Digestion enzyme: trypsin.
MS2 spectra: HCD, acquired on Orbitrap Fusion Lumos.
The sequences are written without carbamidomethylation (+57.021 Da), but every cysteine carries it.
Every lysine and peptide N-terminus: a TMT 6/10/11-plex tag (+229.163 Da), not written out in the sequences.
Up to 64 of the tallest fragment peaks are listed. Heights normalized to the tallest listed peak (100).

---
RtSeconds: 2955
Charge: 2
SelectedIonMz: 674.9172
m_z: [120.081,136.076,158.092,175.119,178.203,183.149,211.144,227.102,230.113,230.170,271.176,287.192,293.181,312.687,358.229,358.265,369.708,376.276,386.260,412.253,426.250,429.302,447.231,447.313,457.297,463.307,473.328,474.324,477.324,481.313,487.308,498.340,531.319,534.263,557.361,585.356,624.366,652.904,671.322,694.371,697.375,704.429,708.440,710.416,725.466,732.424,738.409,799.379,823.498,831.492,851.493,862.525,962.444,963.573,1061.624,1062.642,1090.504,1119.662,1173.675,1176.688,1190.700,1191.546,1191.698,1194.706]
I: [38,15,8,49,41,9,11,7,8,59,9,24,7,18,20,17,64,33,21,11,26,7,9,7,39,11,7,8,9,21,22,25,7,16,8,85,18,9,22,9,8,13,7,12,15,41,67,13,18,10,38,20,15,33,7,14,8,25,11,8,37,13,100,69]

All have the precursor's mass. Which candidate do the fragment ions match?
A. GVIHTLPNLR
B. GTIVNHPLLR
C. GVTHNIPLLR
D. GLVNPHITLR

Candidate C, GVTHNIPLLR. Count the b and y ions that match: 7 for A, 8 for B, 16 for C and 5 for D.

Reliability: confident, 99%
Matched peaks: 175.119 (y_1); 498.340 (y_4); 725.466 (y_6); 862.525 (y_7); 963.573 (y_8); 1062.642 (y_9); 287.192 (b_1); 386.260 (b_2); 487.308 (b_3); 624.366 (b_4); 738.409 (b_5); 369.708 (b_5(2+)); 851.493 (b_6); 426.250 (b_6(2+)); 1061.624 (b_8); 531.319 (b_8(2+)); 158.092 (y_1-NH3); 271.176 (y_2-NH3); 481.313 (y_4-NH3); 708.440 (y_6-NH3); 358.265 (a_2); 710.416 (a_5); 823.498 (a_6); 230.170 (intact tag)